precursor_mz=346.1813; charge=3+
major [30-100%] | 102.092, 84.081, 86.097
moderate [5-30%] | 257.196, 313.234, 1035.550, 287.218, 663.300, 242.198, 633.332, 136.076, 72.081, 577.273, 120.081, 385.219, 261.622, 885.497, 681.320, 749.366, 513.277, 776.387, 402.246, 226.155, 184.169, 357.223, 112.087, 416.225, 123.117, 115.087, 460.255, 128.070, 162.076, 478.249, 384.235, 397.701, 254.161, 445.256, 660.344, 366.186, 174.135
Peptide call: SPKFPGM(ox)RT
Confidence: tentative, 60%
Ion assignments: K-NH3 immonium at 84.081 | R-NH3 immonium at 112.087 | F immonium at 120.081 | y4-CH4SO+ at 416.225 | b4+ at 460.255 | y5-CH4SO+ at 513.277 | y5+ at 577.273 | y6-CH4SO+ at 660.344 | y8-CH4SO+ at 885.497

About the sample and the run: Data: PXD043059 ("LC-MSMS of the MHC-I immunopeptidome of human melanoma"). The sample analysed here came from Homo sapiens. Experimental condition: extract: MHC class I immunoprecipitated peptides. Digestion enzyme: none used. The instrument in this experiment was orbitrap.